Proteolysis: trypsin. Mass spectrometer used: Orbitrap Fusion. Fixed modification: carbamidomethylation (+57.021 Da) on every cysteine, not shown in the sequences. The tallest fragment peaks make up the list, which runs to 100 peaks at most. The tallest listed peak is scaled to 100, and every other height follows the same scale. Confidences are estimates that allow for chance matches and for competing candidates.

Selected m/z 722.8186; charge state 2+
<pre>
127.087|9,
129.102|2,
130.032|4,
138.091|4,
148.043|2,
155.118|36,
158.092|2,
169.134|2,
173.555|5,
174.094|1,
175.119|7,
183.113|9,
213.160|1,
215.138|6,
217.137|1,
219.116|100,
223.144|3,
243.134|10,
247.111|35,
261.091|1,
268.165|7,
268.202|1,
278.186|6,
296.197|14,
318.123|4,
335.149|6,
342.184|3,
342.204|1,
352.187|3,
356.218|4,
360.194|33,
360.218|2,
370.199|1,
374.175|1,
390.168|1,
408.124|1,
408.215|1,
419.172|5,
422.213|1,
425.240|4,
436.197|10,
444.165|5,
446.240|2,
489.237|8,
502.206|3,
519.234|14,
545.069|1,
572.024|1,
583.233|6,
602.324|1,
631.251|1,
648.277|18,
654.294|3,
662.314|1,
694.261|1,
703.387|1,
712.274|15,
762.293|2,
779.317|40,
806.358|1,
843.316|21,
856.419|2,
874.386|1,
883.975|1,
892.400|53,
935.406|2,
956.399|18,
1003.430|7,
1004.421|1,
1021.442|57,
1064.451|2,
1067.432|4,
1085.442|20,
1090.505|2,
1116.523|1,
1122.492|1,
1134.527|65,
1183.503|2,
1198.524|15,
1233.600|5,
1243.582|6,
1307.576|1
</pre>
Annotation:
y1	175.119
y2	335.149
y3	436.197
y4	583.233
y5	712.274
y6	843.316
y7	956.399
y8	1085.442
y9	1198.524
b2	247.111
b3	360.194
b4	489.237
b5	602.324
y1-NH3	158.092
y2-NH3	318.123
y3-NH3	419.172
y4-CH4SO	519.234
y5-CH4SO	648.277
y5-H2O	694.261
y6-CH4SO	779.317
y7-CH4SO	892.400
y8-CH4SO	1021.442
y8-H2O	1067.432
y9-CH4SO	1134.527
y10-CH4SO	1233.600
b2-CH4SO	183.113
b3-CH4SO	296.197
b3-H2O	342.184
b4-CH4SO	425.240
a2	219.116
internal-VL	213.160
internal-LE-CO	215.138
internal-LE	243.134
internal-ME	261.091
internal-VLE	342.204
internal-LEL	356.218
internal-ELM	374.175
internal-MEM[Oxidation]	408.124
Call: M[Oxidation]VLELMEM[Oxidation]TCR
Reliability: 99%
Elemental formula: C57H101N15O20S4 | Theoretical neutral mass: 1443.6230 Da | Matched intensity: 81% | Bond coverage: 9 of 10